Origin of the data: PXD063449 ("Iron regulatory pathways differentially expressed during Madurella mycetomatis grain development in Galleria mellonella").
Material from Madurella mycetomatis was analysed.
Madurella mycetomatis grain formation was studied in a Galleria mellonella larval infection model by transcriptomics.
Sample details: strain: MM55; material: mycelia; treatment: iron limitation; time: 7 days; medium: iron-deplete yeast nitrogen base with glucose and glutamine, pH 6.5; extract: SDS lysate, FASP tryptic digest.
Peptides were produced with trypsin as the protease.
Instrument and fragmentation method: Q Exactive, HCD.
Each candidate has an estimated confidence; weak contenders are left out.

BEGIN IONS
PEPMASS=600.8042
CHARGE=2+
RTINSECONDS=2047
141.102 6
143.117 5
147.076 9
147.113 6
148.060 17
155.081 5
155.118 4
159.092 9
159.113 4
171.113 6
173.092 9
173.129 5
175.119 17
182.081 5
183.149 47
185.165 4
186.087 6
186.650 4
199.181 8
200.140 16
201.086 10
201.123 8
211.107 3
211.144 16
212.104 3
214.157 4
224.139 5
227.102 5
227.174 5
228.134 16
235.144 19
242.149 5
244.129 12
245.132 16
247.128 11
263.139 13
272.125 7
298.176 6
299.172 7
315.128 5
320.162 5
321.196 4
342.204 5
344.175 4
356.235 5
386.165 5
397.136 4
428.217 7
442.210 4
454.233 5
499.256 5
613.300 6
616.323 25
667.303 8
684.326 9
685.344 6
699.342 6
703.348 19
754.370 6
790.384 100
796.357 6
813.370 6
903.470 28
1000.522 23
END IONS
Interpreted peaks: {"y1": 175.119, "y5": 616.323, "y6": 703.348, "y7": 790.384, "y8": 903.470, "y9": 1000.522, "b2": 201.086, "y2-NH3": 344.175, "y6-H2O": 685.344, "a2": 173.092, "int. SSP": 272.125, "int. PLS": 298.176, "int. PTGW": 442.210, "W immonium": 159.092}
Peptide call: AEPLSSPTGWR
Confidence: high
Modified residues: none; Formula: C53H81N15O17; Theoretical neutral mass: 1199.5935 Da; Mass error: +0.3 ppm; Intensity explained: 40%; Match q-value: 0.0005; Protein match: Flavin-containing monooxygenase 1 (MMYC01_208184, A0A175VUK8); Residues: 115-125; Stretches of unproven order: A1-E2, P7-W10